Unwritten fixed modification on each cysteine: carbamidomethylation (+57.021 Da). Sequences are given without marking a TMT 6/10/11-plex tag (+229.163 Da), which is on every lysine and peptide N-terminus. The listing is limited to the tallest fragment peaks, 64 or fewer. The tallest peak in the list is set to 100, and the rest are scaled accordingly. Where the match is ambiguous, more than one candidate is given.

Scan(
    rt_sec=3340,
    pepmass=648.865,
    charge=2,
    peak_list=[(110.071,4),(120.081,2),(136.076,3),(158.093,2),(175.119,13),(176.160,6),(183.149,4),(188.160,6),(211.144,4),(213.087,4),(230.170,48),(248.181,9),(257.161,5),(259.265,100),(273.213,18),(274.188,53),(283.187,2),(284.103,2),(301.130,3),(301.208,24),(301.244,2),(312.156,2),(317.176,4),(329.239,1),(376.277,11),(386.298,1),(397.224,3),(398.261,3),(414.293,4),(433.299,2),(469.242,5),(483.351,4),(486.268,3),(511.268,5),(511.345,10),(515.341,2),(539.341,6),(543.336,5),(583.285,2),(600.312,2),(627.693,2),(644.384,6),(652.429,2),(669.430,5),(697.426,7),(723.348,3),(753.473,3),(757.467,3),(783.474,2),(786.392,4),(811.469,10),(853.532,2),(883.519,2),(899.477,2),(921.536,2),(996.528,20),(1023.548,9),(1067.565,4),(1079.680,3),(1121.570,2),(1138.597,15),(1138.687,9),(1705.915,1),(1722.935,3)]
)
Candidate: APLWNPDVR
Reliability: 99%
Modifications: only the fixed ones | Molecular formula: C57[13C]4H94N15[15N]O15 | Intensity explained: 52% | Cleavages seen: 7 of 8 | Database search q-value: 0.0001 | Organism: Bacillus subtilis
Fragment assignments:
| m/z | ion |
|---|---|
| 274.188 | y2 |
| 230.170 | intact tag |
| 301.208 | b1 |
| 996.528 | y8 |
| 273.213 | a1 |
| 175.119 | y1 |
| 511.345 | b3 |
| 811.469 | b5 |
| 1023.548 | b7 |
| 697.426 | b4 |
| 669.430 | a4 |
| 469.242 | y4-NH3 |
| 511.268 | int PLWN |
| 257.161 | y2-NH3 |
| 483.351 | a3 |
| 786.392 | y6 |
| 486.268 | y4 |
| 398.261 | b2 |
| 723.348 | int PLWNPD |
| 397.224 | int PLW |
| 158.093 | y1-NH3 |
| 899.477 | y7 |
| 783.474 | a5 |
| 583.285 | y5-NH3 |
| 600.312 | y5 |
| 312.156 | int PDV |

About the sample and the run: The material is from Bacillus subtilis PY79. The sample: strain: PY79; material: mature spores; extract: high pH reversed-phase peptide fraction; fraction: 5. The enzyme used for digestion was trypsin. These spectra were measured on Orbitrap Fusion.